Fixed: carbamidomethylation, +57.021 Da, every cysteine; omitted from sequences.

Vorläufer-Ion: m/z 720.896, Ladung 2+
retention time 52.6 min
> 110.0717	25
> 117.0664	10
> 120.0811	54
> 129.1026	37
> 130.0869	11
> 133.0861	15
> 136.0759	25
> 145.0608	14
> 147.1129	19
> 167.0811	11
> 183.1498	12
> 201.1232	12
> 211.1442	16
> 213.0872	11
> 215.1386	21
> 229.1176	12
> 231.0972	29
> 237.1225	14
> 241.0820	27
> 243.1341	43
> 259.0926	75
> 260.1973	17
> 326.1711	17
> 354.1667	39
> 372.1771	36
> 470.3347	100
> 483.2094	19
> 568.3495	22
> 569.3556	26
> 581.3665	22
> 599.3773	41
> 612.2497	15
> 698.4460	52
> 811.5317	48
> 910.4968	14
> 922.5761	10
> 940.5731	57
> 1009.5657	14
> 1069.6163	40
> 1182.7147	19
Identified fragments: 470.33: y4, 259.09: b2, 940.57: y8, 698.45: y6, 811.53: y7, 243.13: int EL, 599.38: y5, 1069.62: y9, 354.17: b3-H2O, 129.10: y1-H2O, 372.18: b3, 231.10: a2, 241.08: b2-H2O, 581.37: y5-H2O, 215.14: int EL-CO, 147.11: y1, 483.21: b4-H2O, 260.20: y2, 326.17: int VEP, 211.14: int PL, 612.25: b5-H2O, 201.12: int VE-CO, 183.15: int PL-CO, 229.12: int VE, 130.09: y1-NH3
First choice: EELEELVEPLLK
How sure: almost certain
Modified residues: none; Matched intensity: 74%; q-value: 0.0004; Organism: Saccharomyces cerevisiae

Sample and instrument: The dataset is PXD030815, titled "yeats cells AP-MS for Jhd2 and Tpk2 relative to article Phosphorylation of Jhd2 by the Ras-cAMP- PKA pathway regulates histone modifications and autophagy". Sample source (organism): Saccharomyces cerevisiae. The sample: material: affinity-purified protein complexes from cell lysate; medium: YPD rich medium; time: grown to OD600 1.0; extract: anti-FLAG or IgG bead affinity purification, on-bead trypsin digest. The protein sample was treated with trypsin for digestion. Fragment spectra were generated by HCD and measured on Q Exactive HF.